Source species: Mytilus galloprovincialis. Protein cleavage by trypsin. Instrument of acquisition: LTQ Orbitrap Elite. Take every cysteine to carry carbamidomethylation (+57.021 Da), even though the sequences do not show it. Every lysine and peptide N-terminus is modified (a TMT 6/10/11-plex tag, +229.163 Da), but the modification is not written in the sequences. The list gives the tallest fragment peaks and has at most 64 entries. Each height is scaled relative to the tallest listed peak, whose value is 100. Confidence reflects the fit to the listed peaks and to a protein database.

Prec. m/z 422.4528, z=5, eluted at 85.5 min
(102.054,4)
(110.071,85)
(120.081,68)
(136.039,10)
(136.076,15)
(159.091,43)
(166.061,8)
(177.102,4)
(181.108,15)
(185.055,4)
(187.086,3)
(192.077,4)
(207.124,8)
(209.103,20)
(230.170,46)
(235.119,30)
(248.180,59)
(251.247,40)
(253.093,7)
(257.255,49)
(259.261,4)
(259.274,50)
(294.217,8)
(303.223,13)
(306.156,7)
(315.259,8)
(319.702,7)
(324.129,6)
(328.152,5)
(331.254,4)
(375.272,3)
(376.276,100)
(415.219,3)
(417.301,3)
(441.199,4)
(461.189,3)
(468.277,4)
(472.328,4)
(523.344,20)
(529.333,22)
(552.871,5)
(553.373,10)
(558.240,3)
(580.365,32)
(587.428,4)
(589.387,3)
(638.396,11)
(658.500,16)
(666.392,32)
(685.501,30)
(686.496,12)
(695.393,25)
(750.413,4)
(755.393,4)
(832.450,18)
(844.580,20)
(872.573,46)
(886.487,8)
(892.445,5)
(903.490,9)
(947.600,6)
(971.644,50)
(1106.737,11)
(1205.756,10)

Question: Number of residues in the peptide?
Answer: It has 12 residues.

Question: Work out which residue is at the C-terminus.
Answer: Lysine [K].

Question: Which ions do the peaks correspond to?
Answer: 376.276 is y1, 523.344 is y2, 580.365 is y3, 695.393 is y4, 832.450 is y5, 903.490 is y6, 587.428 is b1, 294.217 is b1++, 686.496 is b2, 872.573 is b3, 971.644 is b4, 1205.756 is b6, 658.500 is a2, 844.580 is a3, 181.108 is int HA-CO, 207.124 is int PH-CO, 209.103 is int HA, 235.119 is int PH, 253.093 is int HD, 306.156 is int PHA, 324.129 is int AHD, 461.189 is int HAHD, 558.240 is int PHAHD, 110.071 is H immonium, 120.081 is F immonium, 159.091 is W immonium, 230.170 is cleaved tag

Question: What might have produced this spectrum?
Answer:
#1 KVWVPHAHDGFK 0.99

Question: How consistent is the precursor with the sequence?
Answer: Computed m/z 422.4533, giving -1.1 ppm error.